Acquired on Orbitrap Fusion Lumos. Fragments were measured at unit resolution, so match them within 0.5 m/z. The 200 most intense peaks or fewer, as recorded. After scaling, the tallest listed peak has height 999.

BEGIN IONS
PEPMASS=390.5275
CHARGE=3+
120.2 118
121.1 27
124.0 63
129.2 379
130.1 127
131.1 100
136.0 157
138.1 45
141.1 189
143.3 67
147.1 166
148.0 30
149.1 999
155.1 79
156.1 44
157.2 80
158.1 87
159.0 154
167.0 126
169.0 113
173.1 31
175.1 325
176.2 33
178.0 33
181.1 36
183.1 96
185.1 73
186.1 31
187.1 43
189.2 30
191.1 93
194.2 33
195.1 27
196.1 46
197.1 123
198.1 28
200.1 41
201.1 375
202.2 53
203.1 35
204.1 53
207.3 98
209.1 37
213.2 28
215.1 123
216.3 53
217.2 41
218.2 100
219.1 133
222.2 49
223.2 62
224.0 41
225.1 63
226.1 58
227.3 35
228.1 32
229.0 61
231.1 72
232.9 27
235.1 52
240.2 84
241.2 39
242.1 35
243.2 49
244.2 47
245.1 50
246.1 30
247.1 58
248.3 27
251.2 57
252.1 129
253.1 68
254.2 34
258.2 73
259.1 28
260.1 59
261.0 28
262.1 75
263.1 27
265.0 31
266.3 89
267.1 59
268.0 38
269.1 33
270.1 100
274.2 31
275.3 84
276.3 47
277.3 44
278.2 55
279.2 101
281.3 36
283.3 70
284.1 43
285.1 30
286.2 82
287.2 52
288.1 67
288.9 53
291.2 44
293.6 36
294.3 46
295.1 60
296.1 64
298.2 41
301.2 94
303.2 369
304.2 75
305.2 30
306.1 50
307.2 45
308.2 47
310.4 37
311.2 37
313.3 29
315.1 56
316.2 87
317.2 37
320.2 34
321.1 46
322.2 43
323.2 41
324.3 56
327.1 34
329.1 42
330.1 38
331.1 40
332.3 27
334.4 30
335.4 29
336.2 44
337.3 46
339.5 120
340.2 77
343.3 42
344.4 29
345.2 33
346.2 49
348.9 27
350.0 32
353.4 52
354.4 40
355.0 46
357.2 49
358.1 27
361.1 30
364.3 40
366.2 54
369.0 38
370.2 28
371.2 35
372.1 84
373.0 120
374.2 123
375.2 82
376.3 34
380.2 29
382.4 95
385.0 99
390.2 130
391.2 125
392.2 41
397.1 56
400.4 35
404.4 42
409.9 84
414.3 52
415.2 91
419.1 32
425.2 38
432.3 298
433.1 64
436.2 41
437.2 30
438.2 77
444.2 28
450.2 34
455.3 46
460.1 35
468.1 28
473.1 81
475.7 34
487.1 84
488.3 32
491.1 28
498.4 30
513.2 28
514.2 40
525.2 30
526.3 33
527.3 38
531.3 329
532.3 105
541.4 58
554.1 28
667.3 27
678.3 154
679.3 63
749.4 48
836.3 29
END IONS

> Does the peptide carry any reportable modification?
Yes, specifically oxidation on M3.

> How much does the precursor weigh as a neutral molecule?
M = (m/z − 1.00728) × 3 = 1168.561 Da.

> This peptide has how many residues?
10 amino acid residues.

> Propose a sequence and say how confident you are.
EGM[Oxidation]SAFVEKR
Estimated probability: 99%

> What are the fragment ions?
120.2: imm F; 158.1: y1-17; 159.0: a2; 169.0: b2-18; 175.1: y1; 266.3: y4^2+; 286.2: y2-17; 303.2: y2; 339.5: y5^2+; 415.2: y3-17; 432.3: y3; 433.1: y3 isotope; 531.3: y4; 532.3: y4 isotope; 678.3: y5; 679.3: y5 isotope

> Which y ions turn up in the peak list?
y1, y2, y3, y4 and y5.

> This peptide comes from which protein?
Enoyl-CoA hydratase, mitochondrial (Echs1, P14604), residues 274 to 283.

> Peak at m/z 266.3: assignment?
Identity of m/z 266.3: y4^2+ - the last 4 residues (VEKR), charge 2+.